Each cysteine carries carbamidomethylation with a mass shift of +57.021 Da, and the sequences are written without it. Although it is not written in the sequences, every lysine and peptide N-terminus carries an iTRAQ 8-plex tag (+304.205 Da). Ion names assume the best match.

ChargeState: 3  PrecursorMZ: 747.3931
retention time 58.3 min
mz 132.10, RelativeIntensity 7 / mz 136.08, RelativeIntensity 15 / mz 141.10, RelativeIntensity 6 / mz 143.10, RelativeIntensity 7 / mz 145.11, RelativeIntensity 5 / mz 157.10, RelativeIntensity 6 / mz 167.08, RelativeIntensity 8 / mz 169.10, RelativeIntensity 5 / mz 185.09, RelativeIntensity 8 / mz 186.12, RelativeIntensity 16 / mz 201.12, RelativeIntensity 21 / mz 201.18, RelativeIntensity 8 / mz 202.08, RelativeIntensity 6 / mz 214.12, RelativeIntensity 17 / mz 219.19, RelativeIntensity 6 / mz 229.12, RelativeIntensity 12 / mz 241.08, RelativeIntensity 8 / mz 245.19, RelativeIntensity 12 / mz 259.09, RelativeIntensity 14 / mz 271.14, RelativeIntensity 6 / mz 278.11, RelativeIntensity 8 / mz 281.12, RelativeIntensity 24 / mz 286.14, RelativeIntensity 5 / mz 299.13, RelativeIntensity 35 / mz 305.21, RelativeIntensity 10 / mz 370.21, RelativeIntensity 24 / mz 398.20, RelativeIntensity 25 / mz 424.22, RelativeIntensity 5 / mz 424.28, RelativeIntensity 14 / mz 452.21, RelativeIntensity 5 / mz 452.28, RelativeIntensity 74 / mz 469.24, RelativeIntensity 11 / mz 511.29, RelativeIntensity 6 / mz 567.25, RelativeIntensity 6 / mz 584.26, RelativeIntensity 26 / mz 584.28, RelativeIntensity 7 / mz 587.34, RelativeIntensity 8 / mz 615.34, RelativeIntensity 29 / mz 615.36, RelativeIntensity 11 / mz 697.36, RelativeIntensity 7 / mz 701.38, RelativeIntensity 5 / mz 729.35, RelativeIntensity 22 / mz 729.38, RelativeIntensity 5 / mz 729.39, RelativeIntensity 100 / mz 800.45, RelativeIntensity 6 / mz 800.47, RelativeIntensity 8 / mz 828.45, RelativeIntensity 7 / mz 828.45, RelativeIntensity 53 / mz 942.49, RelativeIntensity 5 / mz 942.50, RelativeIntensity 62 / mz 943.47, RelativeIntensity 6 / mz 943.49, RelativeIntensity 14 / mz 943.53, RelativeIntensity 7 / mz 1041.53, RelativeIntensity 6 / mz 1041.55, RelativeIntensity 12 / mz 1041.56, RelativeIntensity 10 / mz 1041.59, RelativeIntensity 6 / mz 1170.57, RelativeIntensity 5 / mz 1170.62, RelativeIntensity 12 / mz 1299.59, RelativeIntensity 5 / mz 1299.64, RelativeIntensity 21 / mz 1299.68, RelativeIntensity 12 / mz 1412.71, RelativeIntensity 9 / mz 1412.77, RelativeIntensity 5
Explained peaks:
132.10  y1 +L
245.19  y2 +L
828.45  y8
452.28  b1 +F
615.34  b2 +Y
729.39  b3 +N
828.45  b4 +V
942.50  b5 +N
1041.56  b6 +V
1170.62  b7 +E
1299.64  b8 +E
1412.71  b9 +L
424.28  a1
587.34  a2
167.08  int(PS-H2O)
185.09  int(PS)
186.12  int(NV-CO)
201.12  int(VE-CO)
202.08  int(SN)
214.12  int(NV)
229.12  int(VE)
241.08  int(EE-H2O)
259.09  int(EE)
278.11  int(YN)
281.12  int(PSN-H2O)
286.14  int(VAD)
299.13  int(PSN)
398.20  int(PSNV)
469.24  int(PSNVA)
584.26  int(PSNVAD)
136.08  Y immonium
305.21  cleaved tag
Interpretation: FYNVNVEELPSNVADLL
P(correct): 99%
Mods: only the fixed ones | Chemical formula: C95[13C]7H158N23[15N]O32 | Theoretical neutral mass: 2239.1679 Da | Precursor mass error: -4.7 ppm | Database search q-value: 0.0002 | Observed mass: 2239.157 Da | Residues the ladder does not order: P10-D15

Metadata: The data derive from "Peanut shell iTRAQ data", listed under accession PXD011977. The sample was obtained from Arachis hypogaea. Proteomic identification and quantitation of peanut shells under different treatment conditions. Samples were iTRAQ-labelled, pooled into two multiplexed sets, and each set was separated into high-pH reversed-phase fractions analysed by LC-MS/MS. The sample: run type: fraction series; material: shell; extract: high-pH reversed-phase peptide fraction; itraq channels: mixed treatment conditions. Digestion enzyme: trypsin. MS/MS acquired on TripleTOF 5600.